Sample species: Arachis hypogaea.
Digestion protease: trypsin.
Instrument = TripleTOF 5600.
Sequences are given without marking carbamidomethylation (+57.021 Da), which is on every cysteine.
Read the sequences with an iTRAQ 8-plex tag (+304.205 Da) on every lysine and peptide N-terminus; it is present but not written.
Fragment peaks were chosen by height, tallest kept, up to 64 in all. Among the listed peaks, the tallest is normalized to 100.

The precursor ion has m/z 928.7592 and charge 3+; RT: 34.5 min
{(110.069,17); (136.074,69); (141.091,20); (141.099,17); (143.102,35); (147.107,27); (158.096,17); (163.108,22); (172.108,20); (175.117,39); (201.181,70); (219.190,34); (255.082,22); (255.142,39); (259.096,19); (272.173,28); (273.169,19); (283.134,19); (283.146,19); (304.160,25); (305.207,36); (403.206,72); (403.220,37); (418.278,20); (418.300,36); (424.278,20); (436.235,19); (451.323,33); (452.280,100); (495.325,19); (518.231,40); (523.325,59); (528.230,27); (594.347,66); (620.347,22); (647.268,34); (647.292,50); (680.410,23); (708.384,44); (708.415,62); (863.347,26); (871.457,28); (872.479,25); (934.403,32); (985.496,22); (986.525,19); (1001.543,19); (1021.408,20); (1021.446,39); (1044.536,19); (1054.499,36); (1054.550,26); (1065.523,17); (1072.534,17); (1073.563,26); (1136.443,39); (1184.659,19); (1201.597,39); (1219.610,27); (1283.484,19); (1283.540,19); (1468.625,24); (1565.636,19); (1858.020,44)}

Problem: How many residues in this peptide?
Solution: Peptide length = 22 residues.

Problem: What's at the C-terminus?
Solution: Arginine, R.

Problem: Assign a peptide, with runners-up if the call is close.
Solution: FAANYNSFPGQFDSATDEDMPR - 0.99

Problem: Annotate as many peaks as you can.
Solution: 452.280 = b1; 403.206 = y3; 136.074 = immonium Y; 594.347 = b3; 523.325 = b2; 647.292 = y5; 708.384 = b4; 518.231 = y4; 1136.443 = y10; 175.117 = y1; 255.142 = y2-NH3; 1201.597 = b8-H2O; 934.403 = y8; 272.173 = y2; 871.457 = b5; 1219.610 = b8; 863.347 = y7; 1468.625 = y13; 985.496 = b6; 1021.408 = y9; 424.278 = a1; 495.325 = a2; 1044.536 = a7; 1565.636 = y14; 1283.540 = y11; 1072.534 = b7

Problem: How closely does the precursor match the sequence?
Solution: The mass error is +4.2 ppm, as the calculated m/z is 928.7553.

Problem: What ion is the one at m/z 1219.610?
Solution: The ion at m/z 1219.610 is b8, corresponding to the first 8 residues (FAANYNSF), charge 1+.

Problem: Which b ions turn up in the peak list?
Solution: b1, b2, b3, b4, b5, b6, b7 and b8.

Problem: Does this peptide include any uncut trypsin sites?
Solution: No missed cleavages.